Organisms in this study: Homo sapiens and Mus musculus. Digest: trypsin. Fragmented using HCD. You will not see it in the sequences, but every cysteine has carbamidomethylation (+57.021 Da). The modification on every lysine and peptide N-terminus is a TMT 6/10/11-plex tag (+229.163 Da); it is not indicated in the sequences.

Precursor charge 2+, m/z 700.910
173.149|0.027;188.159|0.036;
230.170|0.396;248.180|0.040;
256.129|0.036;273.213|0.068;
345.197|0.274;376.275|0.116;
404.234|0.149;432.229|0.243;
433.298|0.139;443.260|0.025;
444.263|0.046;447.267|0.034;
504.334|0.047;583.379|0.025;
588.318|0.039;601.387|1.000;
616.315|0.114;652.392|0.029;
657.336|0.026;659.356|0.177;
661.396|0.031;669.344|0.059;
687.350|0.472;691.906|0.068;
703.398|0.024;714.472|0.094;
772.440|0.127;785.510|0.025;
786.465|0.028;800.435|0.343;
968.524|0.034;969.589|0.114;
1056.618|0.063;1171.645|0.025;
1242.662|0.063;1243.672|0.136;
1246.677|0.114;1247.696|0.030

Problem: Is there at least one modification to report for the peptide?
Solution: No modification to report.

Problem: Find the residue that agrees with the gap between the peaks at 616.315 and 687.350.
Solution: For a gap of 71.035, the match is alanine (A), with residue mass 71.037.

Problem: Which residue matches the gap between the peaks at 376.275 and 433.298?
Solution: The two peaks differ by 57.023; this matches glycine (G), residue mass 57.021.

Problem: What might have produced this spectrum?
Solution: DSPSAIPAGK - almost certain

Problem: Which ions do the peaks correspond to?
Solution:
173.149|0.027 n/a;188.159|0.036 n/a;
230.170|0.396 intact tag;248.180|0.040 n/a;
256.129|0.036 internal PSA;273.213|0.068 n/a;
345.197|0.274 b1;376.275|0.116 y1;
404.234|0.149 a2;432.229|0.243 b2;
433.298|0.139 y2;443.260|0.025 n/a;
444.263|0.046 n/a;447.267|0.034 n/a;
504.334|0.047 y3;583.379|0.025 y4-H2O;
588.318|0.039 a4;601.387|1.000 y4;
616.315|0.114 b4;652.392|0.029 n/a;
657.336|0.026 n/a;659.356|0.177 a5;
661.396|0.031 n/a;669.344|0.059 b5-H2O;
687.350|0.472 b5;691.906|0.068 precursor-H2O 2+;
703.398|0.024 n/a;714.472|0.094 y5;
772.440|0.127 a6;785.510|0.025 y6;
786.465|0.028 n/a;800.435|0.343 b6;
968.524|0.034 b8;969.589|0.114 y8;
1056.618|0.063 y9;1171.645|0.025 n/a;
1242.662|0.063 n/a;1243.672|0.136 n/a;
1246.677|0.114 n/a;1247.696|0.030 n/a

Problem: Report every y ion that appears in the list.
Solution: y1, y2, y3, y4, y5, y6, y8 and y9.

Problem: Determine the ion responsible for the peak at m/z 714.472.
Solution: You are looking at y5 at m/z 714.472, which corresponds to the last 5 residues (IPAGK), charge 1+.

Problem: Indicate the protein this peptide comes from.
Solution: Chromatin assembly factor 1 subunit B (Chaf1b, Q9D0N7, Mus musculus), residues 455 to 464.

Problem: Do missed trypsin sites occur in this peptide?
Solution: Zero.